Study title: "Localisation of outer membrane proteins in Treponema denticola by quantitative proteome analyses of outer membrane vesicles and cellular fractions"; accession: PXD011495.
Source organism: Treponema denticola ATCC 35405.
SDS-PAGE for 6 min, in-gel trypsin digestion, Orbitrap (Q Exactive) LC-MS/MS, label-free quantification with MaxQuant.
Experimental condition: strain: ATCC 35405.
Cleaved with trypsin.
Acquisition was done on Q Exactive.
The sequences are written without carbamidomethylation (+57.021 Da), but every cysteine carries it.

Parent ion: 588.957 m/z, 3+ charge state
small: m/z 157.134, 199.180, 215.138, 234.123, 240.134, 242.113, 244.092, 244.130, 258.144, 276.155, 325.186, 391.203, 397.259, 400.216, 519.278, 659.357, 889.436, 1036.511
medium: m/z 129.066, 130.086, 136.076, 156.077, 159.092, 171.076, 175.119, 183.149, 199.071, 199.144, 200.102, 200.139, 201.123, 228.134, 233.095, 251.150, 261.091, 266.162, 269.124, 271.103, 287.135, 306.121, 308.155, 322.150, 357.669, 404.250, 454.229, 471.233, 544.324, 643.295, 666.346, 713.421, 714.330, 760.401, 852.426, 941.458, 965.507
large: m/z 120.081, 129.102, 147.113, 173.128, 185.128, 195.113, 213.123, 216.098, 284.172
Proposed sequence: TNAQSLNFETDFLHK
ID confidence: secure
PTMs: none
Monoisotopic mass: 1763.8479 Da
Share of listed intensity explained: 38%
Backbone bonds with an ion: 10 of 14
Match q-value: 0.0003
Organism: Treponema denticola
Precursor neutral mass: 1763.849 Da
Peak annotations: 120.081: imm. F, 129.102: y1-H2O, 216.098: b2, 284.172: y2, 147.113: y1, 130.086: y1-NH3, 287.135: b3, 266.162: y2-H2O, 760.401: y6, 544.324: y4, 269.124: b3-H2O, 199.071: b2-NH3, 397.259: y3, 889.436: y7, 659.357: y5, 400.216: int AQSL, 1036.511: y8